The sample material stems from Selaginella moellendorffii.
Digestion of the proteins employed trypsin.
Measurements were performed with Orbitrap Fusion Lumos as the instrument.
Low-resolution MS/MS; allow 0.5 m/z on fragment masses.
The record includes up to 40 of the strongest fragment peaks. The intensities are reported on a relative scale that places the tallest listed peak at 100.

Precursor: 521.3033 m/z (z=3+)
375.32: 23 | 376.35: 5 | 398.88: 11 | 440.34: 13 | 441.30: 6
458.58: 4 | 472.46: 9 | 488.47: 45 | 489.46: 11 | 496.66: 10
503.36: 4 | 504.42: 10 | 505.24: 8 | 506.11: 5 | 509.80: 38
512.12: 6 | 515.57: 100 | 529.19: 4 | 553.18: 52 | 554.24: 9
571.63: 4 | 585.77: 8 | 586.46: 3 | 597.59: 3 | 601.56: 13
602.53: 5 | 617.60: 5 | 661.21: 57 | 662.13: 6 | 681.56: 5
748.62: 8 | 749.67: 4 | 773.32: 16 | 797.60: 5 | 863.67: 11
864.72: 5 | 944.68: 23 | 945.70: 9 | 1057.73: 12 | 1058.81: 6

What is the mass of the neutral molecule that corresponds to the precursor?
M = (m/z − 1.00728) × 3 = 1560.888 Da.

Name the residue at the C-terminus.
R, arginine.

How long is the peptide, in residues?
Length: 13 residues.

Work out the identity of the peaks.
- 375.32: y3
- 488.47: y4
- 601.56: y5
- 748.62: y6
- 863.67: y7
- 496.66: y8^2+
- 553.18: y9^2+
- 617.60: y10^2+
- 661.21: y11^2+
- 440.34: b4-H2O
- 681.56: b6-H2O
- 398.88: b7-H2O^2+
- 472.46: b8-H2O^2+
- 515.57: precursor-H2O^3+
- 376.35: y3 M+1
- 489.46: y4 M+1
- 602.53: y5 M+1
- 749.67: y6 M+1
- 864.72: y7 M+1

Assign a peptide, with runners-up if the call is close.
* QISEIKDFLLTVR - 99%

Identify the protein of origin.
60S ribosomal protein L38 (SELMODRAFT_270247, D8QP43), residues 4 to 16.

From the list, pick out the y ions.
y3, y4, y5, y6, y7, y8, y9, y10 and y11.

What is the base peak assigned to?
m/z: 515.57 | Ion: precursor-H2O^3+ | Description: the whole peptide after loss of water

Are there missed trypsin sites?
Yes, 1; the enzyme did not cut after K6.